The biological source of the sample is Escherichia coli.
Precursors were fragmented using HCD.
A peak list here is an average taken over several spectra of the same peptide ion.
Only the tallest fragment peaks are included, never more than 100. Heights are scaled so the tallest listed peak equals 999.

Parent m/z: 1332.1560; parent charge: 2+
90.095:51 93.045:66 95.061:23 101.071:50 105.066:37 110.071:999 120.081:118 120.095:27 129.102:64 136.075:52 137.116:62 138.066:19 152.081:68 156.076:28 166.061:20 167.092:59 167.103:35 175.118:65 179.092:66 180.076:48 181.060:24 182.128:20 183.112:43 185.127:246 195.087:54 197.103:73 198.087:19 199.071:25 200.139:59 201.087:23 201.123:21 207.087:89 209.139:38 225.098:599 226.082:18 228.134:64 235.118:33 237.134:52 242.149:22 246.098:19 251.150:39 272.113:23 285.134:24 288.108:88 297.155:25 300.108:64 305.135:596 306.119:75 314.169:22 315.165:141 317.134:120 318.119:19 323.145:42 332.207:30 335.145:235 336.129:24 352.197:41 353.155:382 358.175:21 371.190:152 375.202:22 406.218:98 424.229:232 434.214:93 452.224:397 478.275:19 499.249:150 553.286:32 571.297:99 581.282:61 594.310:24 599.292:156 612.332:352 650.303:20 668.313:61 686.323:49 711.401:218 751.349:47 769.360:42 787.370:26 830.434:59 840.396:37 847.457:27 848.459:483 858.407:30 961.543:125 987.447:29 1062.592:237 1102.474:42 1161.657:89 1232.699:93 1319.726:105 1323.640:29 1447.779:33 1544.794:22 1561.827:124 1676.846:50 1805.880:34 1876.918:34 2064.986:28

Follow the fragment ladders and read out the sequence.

Since the precursor at m/z 1332.1560 has charge 2+, its neutral mass is 2662.297 Da.

y ladder, read from the C-terminal end, beginning with water plus a proton (19.018):
y1 185.127: +166.109 = R(+10.01)
y2 314.169: +129.042 = E
y3 371.190: +57.021 = G
y4 499.249: +128.059 = Q
y5 612.332: +113.083 = L/I
y6 711.401: +99.069 = V
y7 848.459: +137.058 = H
y8 961.543: +113.084 = L/I
y9 1062.592: +101.049 = T
y10 1161.657: +99.065 = V
y11 1232.699: +71.042 = A
y12 1319.726: +87.027 = S
y13 1447.779: +128.053 = Q
y14 1561.827: +114.048 = N
y15 1676.846: +115.019 = D
y16 1805.880: +129.034 = E
y17 1876.918: +71.038 = A
MH+ - last y ion: 786.39 = residues not identified by this step

The b series goes from the N-terminus, and its starting value is a proton (1.007):
b2 225.098: +224.091 = tentatively H + S, order unknown
b3 353.155: +128.057 = Q
b4 452.224: +99.069 = V
b5 599.292: +147.068 = F
b6 686.323: +87.031 = S
b7 787.370: +101.047 = T
b8 858.407: +71.037 = A
b9 987.447: +129.040 = E
b10 1102.474: +115.027 = D

The steps fix [224.091 Da]QVFSTAEDNQSAVTLHVLQGER[Label:13C(6)15N(4)], where a mass stands for residues that they leave open. I and L are not distinguished.

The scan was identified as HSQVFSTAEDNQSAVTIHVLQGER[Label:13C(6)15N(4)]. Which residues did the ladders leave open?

HS weighs 224.091, for the gap of 224.091.
Total: 2662.297 Da calculated, 2662.297 Da from the precursor.

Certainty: 99%
Fragment ions: 185.127 [y1] | 314.169 [y2] | 371.190 [y3] | 499.249 [y4] | 612.332 [y5] | 711.401 [y6] | 848.459 [y7] | 961.543 [y8] | 1062.592 [y9] | 1161.657 [y10] | 1232.699 [y11] | 1319.726 [y12] | 1447.779 [y13] | 1561.827 [y14] | 1676.846 [y15] | 1805.880 [y16] | 1876.918 [y17] | 225.098 [b2] | 353.155 [b3] | 452.224 [b4] | 599.292 [b5] | 686.323 [b6] | 787.370 [b7] | 858.407 [b8] | 987.447 [b9] | 1102.474 [b10] | 1544.794 [y14-NH3] | 207.087 [b2-H2O] | 335.145 [b3-H2O] | 336.129 [b3-NH3] | 434.214 [b4-H2O] | 581.282 [b5-H2O] | 668.313 [b6-H2O] | 769.360 [b7-H2O] | 840.396 [b8-H2O] | 197.103 [a2] | 424.229 [a4] | 571.297 [a5] | 1323.640 [p-NH3 2+] | 183.112 [int(VT-H2O)] | 200.139 [int(QV-CO)] | 201.087 [int(AE)] | 201.123 [int(VT)] | 209.139 [int(HV-CO)] | 228.134 [int(QV)] | 237.134 [int(HV)] | 242.149 [int(LQ)] | 251.150 [int(IH)] | 297.155 [int(SQV-H2O)] | 315.165 [int(SQV)] | 352.197 [int(TIH)] | 375.202 [int(QVF)] | 478.275 [int(HVLQ)] | 101.071 [imm. Q] | 110.071 [imm. H] | 120.081 [imm. F]